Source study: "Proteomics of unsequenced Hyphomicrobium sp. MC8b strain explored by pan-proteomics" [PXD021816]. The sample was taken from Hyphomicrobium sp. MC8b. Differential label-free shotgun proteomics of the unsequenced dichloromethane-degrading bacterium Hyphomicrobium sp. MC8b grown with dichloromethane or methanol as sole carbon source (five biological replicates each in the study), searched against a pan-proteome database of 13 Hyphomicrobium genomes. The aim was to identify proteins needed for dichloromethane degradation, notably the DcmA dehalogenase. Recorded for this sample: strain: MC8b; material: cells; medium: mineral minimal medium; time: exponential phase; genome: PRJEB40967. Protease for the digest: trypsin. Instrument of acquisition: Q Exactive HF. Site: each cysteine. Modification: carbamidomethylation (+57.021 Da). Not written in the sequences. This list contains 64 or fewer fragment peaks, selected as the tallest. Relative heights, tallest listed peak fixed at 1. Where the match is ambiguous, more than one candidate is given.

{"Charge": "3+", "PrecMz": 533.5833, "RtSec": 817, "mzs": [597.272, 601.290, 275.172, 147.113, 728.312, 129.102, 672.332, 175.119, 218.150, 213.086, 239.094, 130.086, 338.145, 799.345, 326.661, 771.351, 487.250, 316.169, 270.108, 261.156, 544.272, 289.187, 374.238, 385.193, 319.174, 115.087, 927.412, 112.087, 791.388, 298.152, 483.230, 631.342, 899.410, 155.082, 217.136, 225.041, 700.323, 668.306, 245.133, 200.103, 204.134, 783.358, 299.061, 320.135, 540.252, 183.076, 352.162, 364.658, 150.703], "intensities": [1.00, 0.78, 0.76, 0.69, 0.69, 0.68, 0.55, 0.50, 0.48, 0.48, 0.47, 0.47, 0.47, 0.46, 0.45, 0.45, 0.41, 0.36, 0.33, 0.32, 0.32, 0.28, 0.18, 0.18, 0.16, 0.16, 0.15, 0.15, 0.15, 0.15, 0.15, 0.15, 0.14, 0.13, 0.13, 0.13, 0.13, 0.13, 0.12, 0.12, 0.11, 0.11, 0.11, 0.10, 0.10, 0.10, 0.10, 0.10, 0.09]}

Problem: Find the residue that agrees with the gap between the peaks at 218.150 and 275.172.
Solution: The gap equals 57.022 and corresponds to glycine (G), which has a residue mass of 57.021.

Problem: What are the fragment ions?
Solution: {"y1 +K": 147.113, "y2 +A": 218.150, "y3 +G": 275.172, "y5 +PD": 487.250, "y6 +G": 544.272, "y7 +G": 601.290, "y8 +A": 672.332, "y17^2": 771.351, "b5": 385.193, "b7 +PD": 597.272, "b8 +M": 728.312, "b8^2": 364.658, "b9 +A": 799.345, "b10 +Q": 927.412, "y1-18": 129.102, "y1-17": 130.086, "y9-17": 783.358, "a10": 899.410, "internal GP": 155.082, "internal AQ": 200.103, "internal PD": 213.086, "internal GPD": 270.108, "imm. R-17": 112.087}

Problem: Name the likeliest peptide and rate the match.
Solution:
1. GGGGRPDMAQAGGPDGAK | confident, 99%

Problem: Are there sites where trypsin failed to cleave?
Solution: None were missed.

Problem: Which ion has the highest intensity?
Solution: It is b7 at m/z 597.272: the first 7 residues (GGGGRPD), charge 1+.

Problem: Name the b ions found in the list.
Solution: b5, b7, b8, b9 and b10.